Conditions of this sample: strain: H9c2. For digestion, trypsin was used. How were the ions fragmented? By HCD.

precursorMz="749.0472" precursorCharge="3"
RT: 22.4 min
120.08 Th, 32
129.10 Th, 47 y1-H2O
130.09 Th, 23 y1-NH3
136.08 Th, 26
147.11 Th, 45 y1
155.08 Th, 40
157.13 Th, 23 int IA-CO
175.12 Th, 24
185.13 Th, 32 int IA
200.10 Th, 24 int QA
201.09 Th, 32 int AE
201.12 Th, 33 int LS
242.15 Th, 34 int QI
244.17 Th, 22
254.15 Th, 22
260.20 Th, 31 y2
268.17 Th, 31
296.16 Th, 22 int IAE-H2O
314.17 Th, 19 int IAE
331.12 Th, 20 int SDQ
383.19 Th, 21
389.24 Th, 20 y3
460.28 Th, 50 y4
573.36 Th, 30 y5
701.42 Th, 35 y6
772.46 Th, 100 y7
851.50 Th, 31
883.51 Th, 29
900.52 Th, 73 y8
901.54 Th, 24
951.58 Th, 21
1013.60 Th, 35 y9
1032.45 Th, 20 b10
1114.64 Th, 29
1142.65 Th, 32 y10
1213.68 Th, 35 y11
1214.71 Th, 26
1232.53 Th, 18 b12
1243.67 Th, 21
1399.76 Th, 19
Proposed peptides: {"GDSTDLSDQIAELQAQIAELK": 0.99}
Mass error: +3.4 ppm | Share of listed intensity explained: 67% | Bond coverage: 11 of 20 | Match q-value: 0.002 | Measured neutral mass: 2244.120 Da | Cleavage: one end was not made by the enzyme